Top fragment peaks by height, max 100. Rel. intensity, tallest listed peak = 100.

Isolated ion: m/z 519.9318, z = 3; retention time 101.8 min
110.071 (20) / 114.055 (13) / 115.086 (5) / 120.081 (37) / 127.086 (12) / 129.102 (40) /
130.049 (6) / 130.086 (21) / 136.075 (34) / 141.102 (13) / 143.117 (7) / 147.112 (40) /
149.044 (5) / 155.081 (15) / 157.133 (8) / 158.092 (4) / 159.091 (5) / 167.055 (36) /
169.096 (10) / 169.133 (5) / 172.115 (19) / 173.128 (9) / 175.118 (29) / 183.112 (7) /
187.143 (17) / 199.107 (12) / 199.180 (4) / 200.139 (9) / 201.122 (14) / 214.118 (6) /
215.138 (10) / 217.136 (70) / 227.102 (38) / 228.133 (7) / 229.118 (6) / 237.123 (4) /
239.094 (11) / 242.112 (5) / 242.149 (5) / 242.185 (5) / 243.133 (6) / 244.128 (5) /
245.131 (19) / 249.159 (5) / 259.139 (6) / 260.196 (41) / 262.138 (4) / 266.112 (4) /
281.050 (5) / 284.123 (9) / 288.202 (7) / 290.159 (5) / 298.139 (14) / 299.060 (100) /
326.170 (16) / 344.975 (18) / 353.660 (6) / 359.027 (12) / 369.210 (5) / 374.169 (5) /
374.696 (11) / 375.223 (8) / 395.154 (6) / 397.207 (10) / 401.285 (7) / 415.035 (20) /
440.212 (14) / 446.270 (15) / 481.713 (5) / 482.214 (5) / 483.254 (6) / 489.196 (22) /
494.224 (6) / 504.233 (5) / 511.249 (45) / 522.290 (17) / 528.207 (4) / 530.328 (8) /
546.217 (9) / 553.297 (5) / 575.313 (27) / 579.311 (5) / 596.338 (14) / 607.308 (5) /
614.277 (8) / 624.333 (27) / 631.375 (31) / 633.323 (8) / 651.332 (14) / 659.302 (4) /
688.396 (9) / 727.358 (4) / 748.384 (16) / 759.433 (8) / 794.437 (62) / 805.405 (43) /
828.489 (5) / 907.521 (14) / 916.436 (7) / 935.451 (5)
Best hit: APEVNIEGPEFDIK
Confidence: 99%
Theoretical neutral mass: 1556.7722 Da | Error: +0.9 ppm | Bonds covered: 12 of 13 | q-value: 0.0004 | Protein match: AHNAK nucleoprotein (AHNAK, A0A671VWS5) | Neutral mass: 1556.774 Da | Order taken from the database: A1-P2
Peak labels: 120.081 = immonium F, 129.102 = y1-H2O, 130.086 = y1-NH3, 141.102 = a2, 147.112 = y1, 169.096 = b2, 242.185 = y2-H2O, 260.196 = y2, 266.112 = EGP-H2O internal, 284.123 = EGP internal, 298.139 = b3, 326.170 = y5²⁺, 369.210 = a4, 374.169 = PEF internal, 374.696 = y6²⁺, 375.223 = y3, 397.207 = b4, 440.212 = PEVN internal, 483.254 = a5, 489.196 = PEFD internal, 494.224 = b5-NH3, 511.249 = b5, 522.290 = y4, 553.297 = PEVNI internal, 596.338 = a6, 607.308 = b6-NH3, 624.333 = b6, 633.323 = y5-H2O, 651.332 = y5, 748.384 = y6, 805.405 = y7, 916.436 = y8-H2O
Probable second peptide in the scan: MLYTELLR (2+, m/z 519.79): 175.118 = y1, 245.131 = b2, 288.202 = y2, 401.285 = y3, 530.328 = y4, 631.375 = y5, 794.437 = y6, 907.521 = y7

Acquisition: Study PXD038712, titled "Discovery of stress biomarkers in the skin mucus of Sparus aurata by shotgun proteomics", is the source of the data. The sample was obtained from Sparus aurata. Conditions of this sample: material: skin mucus; treatment: hypoxia. The protease here was trypsin. Recorded on Q Exactive.